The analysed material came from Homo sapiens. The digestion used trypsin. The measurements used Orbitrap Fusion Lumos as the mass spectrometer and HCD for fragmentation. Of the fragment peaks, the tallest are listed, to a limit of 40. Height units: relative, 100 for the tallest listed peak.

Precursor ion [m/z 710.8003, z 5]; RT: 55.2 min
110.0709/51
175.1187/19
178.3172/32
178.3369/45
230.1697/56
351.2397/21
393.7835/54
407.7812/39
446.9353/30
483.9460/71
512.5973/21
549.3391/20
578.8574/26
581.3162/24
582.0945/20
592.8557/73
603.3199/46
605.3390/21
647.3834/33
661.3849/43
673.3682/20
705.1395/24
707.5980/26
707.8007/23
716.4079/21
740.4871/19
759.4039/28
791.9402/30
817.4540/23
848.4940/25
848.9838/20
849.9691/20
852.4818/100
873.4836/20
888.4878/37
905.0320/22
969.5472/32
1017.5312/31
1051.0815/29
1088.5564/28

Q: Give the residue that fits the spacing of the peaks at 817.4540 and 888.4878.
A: Subtraction gives 71.0338, which matches the residue mass of alanine (A) (71.0371).

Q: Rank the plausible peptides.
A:
* [+229.1629]-K[+229.1629]NIPEGSHQYELLK[+229.1629]HAEATLGSGNLR (near certain, 99%)

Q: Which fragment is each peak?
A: [(175.1187, "y1"), (603.3199, "y6"), (716.4079, "y7"), (817.4540, "y8"), (888.4878, "y9"), (1017.5312, "y10"), (1088.5564, "y11"), (791.9402, "y13²⁺"), (848.4940, "y14²⁺"), (905.0320, "y15²⁺"), (969.5472, "y16²⁺"), (1051.0815, "y17²⁺"), (351.2397, "b2²⁺"), (407.7812, "b3²⁺"), (549.3391, "b6²⁺"), (592.8557, "b7²⁺"), (661.3849, "b8²⁺"), (483.9460, "b9³⁺"), (581.3162, "b11³⁺"), (110.0709, "H immonium"), (230.1697, "intact tag")]

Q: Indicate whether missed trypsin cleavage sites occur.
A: Yes; the enzyme missed 2, after K1 and K14.

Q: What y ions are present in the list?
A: y1, y6, y7, y8, y9, y10, y11, y13, y14, y15, y16 and y17.

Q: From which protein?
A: MOB kinase activator 1A (MOB1A, Q9H8S9), residues 17 to 42 (not unique: other genes encoding it, 1).

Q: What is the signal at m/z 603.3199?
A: The annotation at m/z 603.3199 is y6, which stands for the last 6 residues (GSGNLR), charge 1+.